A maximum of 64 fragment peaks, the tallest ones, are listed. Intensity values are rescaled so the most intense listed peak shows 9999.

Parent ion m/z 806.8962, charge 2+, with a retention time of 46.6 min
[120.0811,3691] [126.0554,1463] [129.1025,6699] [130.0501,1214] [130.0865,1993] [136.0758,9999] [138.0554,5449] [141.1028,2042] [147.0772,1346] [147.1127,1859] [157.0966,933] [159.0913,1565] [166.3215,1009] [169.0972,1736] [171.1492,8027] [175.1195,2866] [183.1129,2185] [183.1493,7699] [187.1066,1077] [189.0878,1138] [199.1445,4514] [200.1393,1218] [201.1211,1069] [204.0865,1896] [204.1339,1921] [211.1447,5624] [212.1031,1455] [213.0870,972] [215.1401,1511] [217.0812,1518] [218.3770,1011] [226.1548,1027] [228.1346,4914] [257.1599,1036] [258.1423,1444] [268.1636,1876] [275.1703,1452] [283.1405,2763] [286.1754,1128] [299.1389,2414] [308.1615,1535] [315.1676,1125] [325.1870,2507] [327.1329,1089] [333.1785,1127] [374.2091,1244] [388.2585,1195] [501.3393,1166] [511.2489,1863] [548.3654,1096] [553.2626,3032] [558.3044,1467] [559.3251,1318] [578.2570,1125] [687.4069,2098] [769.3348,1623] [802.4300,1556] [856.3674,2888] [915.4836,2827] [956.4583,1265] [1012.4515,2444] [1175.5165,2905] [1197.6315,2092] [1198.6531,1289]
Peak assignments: 147.1127: y1; 204.1339: y2; 333.1785: y3; 553.2626: y5; 769.3348: y7; 856.3674: y8; 1012.4515: y10; 1175.5165: y11; 228.1346: b2; 325.1870: b3; 129.1025: y1-H2O; 130.0865: y1-NH3; 187.1066: y2-NH3; 315.1676: y3-H2O; 308.1615: b3-NH3; 200.1393: a2; 374.2091: internal-PLY; 136.0758: immonium Y
Ranking:
- INPLYGVSSEGYEGK	99%
Molecular formula: C72H109N17O25; Mass error: -0.1 ppm; Explained intensity: 34%; Bonds covered: 10 of 14; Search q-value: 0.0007; Precursor neutral mass: 1611.778 Da

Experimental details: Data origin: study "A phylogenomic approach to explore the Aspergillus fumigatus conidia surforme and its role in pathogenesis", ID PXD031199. Recorded for this sample: material: conidial surface peptides (trypsin shaving); medium: potato dextrose agar. Digest: trypsin. Spectra from Q Exactive HF.